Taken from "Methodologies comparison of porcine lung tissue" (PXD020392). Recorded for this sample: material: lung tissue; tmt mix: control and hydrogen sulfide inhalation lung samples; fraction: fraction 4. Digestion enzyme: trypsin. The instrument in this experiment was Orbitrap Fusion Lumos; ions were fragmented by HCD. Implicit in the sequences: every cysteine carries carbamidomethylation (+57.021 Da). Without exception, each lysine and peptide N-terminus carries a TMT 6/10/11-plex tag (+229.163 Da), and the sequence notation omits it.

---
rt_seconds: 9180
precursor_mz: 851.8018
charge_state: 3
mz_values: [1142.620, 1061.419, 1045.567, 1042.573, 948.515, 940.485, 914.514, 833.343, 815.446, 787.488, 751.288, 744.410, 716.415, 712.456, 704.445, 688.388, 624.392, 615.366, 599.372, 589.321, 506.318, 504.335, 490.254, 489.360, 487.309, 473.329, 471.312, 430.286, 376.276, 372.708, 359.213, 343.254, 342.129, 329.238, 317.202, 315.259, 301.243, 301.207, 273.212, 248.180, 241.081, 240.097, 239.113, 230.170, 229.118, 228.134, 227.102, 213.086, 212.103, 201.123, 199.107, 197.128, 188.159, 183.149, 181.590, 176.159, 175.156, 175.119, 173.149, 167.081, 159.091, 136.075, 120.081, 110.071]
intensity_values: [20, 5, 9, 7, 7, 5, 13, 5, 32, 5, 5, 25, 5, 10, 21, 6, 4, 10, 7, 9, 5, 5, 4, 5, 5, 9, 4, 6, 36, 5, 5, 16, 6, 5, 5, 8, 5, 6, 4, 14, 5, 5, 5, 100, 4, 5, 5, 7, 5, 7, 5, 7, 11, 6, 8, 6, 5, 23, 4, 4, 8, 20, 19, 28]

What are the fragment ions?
[(175.12, "y1 +R"), (704.45, "y6"), (948.52, "y8 +ED"), (1045.57, "y9 +P"), (1142.62, "y10 +P"), (343.25, "b1 +I"), (430.29, "b2 +S"), (487.31, "b3 +G"), (615.37, "b4 +Q"), (744.41, "b5 +E"), (815.45, "b6 +A"), (914.51, "b7 +V"), (1042.57, "b8 +Q"), (315.26, "a1"), (716.42, "a5"), (342.13, "internal PED"), (120.08, "immonium F"), (230.17, "tag ion")]

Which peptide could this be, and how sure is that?
ISGQEAVQQLQPPEDGLFLVR - firm

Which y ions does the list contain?
y1, y6, y8, y9 and y10.

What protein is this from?
Tyrosine-protein kinase (MATK, A0A8D1UAC7), residues 167 to 187.